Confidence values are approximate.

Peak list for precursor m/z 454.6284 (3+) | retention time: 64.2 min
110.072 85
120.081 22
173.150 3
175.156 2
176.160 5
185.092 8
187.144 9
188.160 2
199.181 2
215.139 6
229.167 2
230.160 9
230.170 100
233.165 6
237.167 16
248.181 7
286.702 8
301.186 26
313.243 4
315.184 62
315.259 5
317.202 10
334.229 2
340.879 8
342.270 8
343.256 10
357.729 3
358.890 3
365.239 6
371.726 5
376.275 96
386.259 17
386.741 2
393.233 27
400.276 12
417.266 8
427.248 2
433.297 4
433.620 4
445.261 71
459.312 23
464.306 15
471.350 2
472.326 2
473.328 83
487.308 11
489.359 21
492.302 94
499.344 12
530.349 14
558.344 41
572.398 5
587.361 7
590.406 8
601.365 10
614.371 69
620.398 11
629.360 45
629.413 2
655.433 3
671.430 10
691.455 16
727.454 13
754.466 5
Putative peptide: [TMT6plex]-SQILTTLK[TMT6plex]
Estimated confidence: 0.99
Calculated mass: 1360.8695 Da; Precursor mass error: -4.5 ppm; Backbone bonds with an ion: 7 of 7; From protein: DNA fragmentation factor subunit alpha (Dffa, O54786); Position in protein: 239-246
Assignments: 230.170 tag ion, 376.275 y1, 445.261 b2, 558.344 b3, 459.312 y6 2+, 489.359 y2, 691.455 y4, 530.349 a3, 317.202 b1, 671.430 b4, 286.702 y3-H2O 2+, 590.406 y3, 417.266 a2, 572.398 y3-H2O, 754.466 b5-H2O, 471.350 y2-H2O, 427.248 b2-H2O

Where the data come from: Sample species: Mus musculus. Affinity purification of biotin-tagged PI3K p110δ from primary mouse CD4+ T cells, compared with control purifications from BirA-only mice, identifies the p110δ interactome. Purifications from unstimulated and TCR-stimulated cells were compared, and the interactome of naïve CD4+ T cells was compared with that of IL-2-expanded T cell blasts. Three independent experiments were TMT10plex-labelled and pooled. Conditions of this sample: material: CD4+ T cell blasts; extract: streptavidin affinity purification; mixed: p110δ-AviTag vs control pull-down, unstimulated vs TCR-stimulated. Cleavage enzyme: trypsin. Fragmentation by HCD; spectra measured on Q Exactive Plus.